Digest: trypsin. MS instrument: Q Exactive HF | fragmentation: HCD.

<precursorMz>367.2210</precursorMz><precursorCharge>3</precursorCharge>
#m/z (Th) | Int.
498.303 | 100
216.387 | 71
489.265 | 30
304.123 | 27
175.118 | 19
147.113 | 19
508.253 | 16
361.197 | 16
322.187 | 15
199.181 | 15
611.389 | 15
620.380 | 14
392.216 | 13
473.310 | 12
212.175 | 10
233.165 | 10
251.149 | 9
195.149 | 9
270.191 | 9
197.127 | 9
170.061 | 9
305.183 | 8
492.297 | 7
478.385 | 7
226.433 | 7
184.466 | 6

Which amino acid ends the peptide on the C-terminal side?
Lysine (K)

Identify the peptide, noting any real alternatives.
LRLDLPSGTK (prob. 99%)

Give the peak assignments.
y1 147.11
b2 270.19
y3 305.18
y4 392.22
y5 489.27
b4 498.30
b5 611.39